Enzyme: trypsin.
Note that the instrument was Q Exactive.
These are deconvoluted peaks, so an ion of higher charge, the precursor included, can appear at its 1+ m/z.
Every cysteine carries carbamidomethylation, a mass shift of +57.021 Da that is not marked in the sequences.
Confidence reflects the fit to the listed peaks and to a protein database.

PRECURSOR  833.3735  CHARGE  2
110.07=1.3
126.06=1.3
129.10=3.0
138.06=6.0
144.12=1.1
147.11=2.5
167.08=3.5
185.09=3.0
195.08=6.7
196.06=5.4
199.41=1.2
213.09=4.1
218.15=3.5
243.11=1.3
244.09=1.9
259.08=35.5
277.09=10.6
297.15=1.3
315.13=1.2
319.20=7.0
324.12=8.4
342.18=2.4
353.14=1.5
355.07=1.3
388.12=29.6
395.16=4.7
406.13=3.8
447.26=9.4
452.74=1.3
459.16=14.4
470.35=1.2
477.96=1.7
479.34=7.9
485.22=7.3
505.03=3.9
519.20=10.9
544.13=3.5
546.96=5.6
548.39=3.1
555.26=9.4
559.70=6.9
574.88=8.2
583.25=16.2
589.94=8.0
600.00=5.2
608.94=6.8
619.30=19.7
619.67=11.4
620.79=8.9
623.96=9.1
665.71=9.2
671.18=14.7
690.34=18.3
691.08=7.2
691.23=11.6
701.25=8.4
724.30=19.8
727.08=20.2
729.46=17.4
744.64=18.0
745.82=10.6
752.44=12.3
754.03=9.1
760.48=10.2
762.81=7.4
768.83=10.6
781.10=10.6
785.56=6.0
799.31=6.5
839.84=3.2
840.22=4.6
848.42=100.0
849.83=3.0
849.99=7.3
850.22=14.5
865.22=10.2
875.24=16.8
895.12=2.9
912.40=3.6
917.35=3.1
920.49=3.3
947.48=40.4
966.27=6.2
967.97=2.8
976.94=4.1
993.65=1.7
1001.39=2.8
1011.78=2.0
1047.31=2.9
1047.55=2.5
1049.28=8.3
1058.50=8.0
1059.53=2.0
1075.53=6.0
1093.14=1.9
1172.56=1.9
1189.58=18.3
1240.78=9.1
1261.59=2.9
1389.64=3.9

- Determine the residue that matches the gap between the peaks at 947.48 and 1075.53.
  Peak-to-peak difference 128.05; matches glutamine (Q), residue mass 128.06.

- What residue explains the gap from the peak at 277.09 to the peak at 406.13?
  The gap equals 129.04 and corresponds to glutamate (E), which has a residue mass of 129.04.

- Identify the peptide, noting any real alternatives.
  EM(+15.99)EANQVSAAGDQTAK
Chance of being right: 99%

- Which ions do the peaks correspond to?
  - 848.42: y9
- 947.48: y10
- 259.08: b2-H2O
- 388.12: b3-H2O
- 619.30: y6
- 690.34: y7
- 1189.58: y12
- 459.16: b4-H2O
- 277.09: b2
- 447.26: y4
- 701.25: b6-H2O
- 1058.50: y11-NH3
- 319.20: y3
- 1075.53: y11
- 213.09: b2-CH4SO
- 406.13: b3
- 912.40: b9-CH4SO
- 218.15: y2
- 129.10: y1-H2O
- 147.11: y1
- 342.18: int. NQV
- 244.09: int. AGD
- 1172.56: y12-NH3
- 315.13: int. EAN

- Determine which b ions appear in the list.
  b2 and b3.

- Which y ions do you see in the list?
  y1, y2, y3, y4, y6, y7, y9, y10, y11 and y12.